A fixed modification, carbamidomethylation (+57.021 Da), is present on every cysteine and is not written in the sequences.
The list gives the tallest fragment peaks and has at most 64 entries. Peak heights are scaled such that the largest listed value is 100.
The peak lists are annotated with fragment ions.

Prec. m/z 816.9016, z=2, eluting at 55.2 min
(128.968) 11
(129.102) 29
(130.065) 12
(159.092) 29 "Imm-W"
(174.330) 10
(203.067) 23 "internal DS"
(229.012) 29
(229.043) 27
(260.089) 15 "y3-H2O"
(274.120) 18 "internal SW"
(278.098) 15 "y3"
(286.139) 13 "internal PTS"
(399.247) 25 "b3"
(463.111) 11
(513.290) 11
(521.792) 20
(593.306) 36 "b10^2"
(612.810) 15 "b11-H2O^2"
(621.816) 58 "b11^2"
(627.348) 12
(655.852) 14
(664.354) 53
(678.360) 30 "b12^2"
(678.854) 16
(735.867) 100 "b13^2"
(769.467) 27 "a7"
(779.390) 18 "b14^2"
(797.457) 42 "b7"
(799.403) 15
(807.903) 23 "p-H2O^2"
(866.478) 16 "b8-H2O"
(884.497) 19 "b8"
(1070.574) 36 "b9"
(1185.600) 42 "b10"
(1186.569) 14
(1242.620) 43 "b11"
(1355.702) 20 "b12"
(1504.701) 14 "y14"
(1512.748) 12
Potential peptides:
1. KNRPTSISWDGLDSG [high]
Monoisotopic mass: 1631.7903 Da
Mass error: -1.0 ppm
Explained intensity: 69%
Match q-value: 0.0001
Taxon: Homo sapiens
Observed mass: 1631.789 Da

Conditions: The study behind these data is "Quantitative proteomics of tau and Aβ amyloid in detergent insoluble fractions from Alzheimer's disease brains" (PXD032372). This one is from Homo sapiens. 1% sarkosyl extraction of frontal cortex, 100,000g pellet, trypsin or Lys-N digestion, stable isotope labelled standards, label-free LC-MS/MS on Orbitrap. Sample details: material: frontal cortex; clinical group: Alzheimer's disease. Digestion protease: Lys-N. MS/MS on Orbitrap Eclipse, fragmentation by HCD.